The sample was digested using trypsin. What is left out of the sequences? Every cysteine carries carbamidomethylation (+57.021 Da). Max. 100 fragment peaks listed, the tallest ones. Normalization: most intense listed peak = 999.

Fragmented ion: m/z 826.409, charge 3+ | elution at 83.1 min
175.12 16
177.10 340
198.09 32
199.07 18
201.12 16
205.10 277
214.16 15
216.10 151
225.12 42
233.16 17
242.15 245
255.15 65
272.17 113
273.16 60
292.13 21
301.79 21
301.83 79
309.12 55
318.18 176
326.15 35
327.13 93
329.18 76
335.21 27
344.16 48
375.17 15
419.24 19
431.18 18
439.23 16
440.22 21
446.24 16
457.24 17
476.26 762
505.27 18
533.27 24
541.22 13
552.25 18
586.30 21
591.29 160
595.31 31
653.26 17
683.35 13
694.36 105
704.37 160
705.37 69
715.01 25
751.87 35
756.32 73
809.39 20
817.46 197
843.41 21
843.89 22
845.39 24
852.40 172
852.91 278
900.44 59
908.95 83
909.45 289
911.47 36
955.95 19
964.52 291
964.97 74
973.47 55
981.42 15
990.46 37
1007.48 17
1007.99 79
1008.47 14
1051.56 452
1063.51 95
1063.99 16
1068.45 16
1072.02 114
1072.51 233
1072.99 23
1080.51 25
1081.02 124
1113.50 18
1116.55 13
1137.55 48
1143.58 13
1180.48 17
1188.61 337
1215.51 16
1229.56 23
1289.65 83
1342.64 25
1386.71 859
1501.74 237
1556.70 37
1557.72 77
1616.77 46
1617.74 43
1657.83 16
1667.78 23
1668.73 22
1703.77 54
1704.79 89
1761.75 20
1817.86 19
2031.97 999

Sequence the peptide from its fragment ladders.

The neutral mass is 2476.205 Da for the 3+ precursor at m/z 826.409.

y series read C-terminus first; origin at water plus a proton (19.018):
y1 175.12: +156.10 = R
y2 272.17: +97.05 = P
y3 419.24: +147.07 = F
y4 476.26: +57.02 = G
y5 591.29: +115.03 = D
y6 704.37: +113.08 = L/I
y7 817.46: +113.09 = L/I
y8 964.52: +147.06 = F
y9 1051.56: +87.04 = S
y10 1188.61: +137.05 = H
y11 1289.65: +101.04 = T
y12 1386.71: +97.06 = P
y13 1501.74: +115.03 = D
y14 1616.77: +115.03 = D
y? 2031.97: +415.20 = a gap, left open
Gap between the last y ion and the whole peptide (MH+): 445.24 = a gap, left open

Start at 1.007 (a proton) and follow the b series from the N-terminus:
b2 205.10: +204.09 = a gap consistent with F + G
b3 318.18: +113.08 = L/I
b4 446.24: +128.06 = Q
b5 533.27: +87.03 = S

b 533.27 plus y 1616.77 differs from the neutral mass plus two protons by 328.18 = a gap, left open

Reading, N- to C-terminus: <204.09>LQS<328.18>DDPTHSFLLDGFPR (unresolved stretches are given as masses). Each L may be isoleucine.

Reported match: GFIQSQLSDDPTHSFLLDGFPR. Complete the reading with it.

GF weighs 204.090, for the gap of 204.09.
QLS weighs 328.175, for the gap of 328.18.
Whole peptide: calculated 2476.202 Da, measured 2476.205.

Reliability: high, 99%
Ions assigned:
y1: 175.12
a2: 177.10
QS-H2O internal: 198.09
LS internal: 201.12
b2: 205.10
IQ-CO internal: 214.16
QS internal: 216.10
IQ internal: 242.15
y2-NH3: 255.15
y2: 272.17
b3: 318.18
THS internal: 326.15
IQS internal: 329.18
QSQ internal: 344.16
y3: 419.24
LSDD internal: 431.18
b4: 446.24
IQSQ internal: 457.24
y4: 476.26
b5: 533.27
y10-NH3++: 586.30
y5: 591.29
y6: 704.37
y7: 817.46
y15-H2O++: 843.41
y15-NH3++: 843.89
y15++: 852.40
y15++ iso1: 852.91
y16-NH3++: 900.44
y16++: 908.95
y8: 964.52
y18-H2O++: 1007.48
y9: 1051.56
y10: 1188.61
y11: 1289.65
y12: 1386.71
y13: 1501.74
y14: 1616.77
y18: 2031.97